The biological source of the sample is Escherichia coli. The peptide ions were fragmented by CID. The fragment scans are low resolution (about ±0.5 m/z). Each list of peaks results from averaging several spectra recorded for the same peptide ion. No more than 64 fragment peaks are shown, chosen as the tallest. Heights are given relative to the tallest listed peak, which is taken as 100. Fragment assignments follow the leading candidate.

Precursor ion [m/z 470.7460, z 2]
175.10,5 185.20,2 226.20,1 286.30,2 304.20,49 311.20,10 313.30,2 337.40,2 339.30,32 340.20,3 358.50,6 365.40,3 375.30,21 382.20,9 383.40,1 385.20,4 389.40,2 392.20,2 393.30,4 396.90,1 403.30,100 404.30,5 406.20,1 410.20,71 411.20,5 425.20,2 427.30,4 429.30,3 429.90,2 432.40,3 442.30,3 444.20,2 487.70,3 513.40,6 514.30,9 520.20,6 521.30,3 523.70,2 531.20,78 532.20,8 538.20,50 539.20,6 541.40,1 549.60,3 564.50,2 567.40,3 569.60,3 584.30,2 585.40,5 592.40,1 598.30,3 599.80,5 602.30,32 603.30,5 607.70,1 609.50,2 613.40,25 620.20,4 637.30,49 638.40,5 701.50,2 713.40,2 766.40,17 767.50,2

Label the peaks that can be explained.
403.30 y3
531.20 y4
410.20 b4
538.20 b5
304.20 y2
637.30 b6
339.30 b3
602.30 y5
766.40 b7
311.20 a3
514.30 y4-17
382.20 a4
532.20 y4 13C
520.20 b5-18
539.20 b5 13C
404.30 y3 13C
638.40 b6 13C
175.10 y1
411.20 b4 13C
603.30 y5 13C
385.20 y3-18
620.20 b6-17
584.30 y5-18
767.50 b7 13C

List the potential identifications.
{"Q(pyro)NLAQVER": "99%"}

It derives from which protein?
Transketolase 2 (tktB, P33570), residues 520 to 527.

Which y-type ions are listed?
y1, y2, y3, y4 and y5.

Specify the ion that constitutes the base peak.
The ion observed at m/z 403.30 is y3. It represents the last 3 residues (VER), charge 1+.